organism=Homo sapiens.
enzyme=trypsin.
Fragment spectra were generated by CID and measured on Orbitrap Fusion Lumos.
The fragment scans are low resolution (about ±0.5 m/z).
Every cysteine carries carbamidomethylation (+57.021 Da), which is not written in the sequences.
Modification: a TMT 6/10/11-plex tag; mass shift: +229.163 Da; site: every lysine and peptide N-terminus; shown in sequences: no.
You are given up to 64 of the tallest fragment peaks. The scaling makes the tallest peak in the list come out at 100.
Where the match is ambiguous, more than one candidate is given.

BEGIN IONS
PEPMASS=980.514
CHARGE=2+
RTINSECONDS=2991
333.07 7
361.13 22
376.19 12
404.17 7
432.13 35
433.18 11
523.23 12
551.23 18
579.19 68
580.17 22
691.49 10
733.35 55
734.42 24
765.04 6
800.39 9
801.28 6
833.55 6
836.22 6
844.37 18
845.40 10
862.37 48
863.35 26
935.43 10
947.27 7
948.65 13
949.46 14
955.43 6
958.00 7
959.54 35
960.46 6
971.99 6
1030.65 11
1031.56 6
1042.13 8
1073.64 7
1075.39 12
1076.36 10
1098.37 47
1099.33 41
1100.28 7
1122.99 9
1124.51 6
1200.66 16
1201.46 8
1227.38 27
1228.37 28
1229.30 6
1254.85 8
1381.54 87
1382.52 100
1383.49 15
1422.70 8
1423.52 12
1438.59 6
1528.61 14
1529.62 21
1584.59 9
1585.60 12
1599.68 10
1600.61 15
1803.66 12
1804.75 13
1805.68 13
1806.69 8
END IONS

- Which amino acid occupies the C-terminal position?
  Lysine, symbol K.

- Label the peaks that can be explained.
  a_1 = 333.07, b_1 = 361.13, y_1 = 376.19, a_2 = 404.17, b_2 = 432.13, b_2 isotope = 433.18, y_2 = 523.23, a_3 = 551.23, b_3 = 579.19, b_3 isotope = 580.17, y_9²⁺ = 691.49, y_4 = 733.35, y_4 isotope = 734.42, y_10²⁺ = 765.04, y_11²⁺ = 800.39, b_5 = 836.22, y_5-H2O = 844.37, y_5 = 862.37, y_5 isotope = 863.35, a_6 = 955.43, b_7 = 1098.37, b_7 isotope = 1099.33, y_7 = 1124.51, b_8 = 1227.38, y_9 = 1381.54, y_10 = 1528.61, b_11 = 1584.59, y_11 = 1599.68

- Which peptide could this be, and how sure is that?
  MAFPCFDEPLFK (secure, 99%)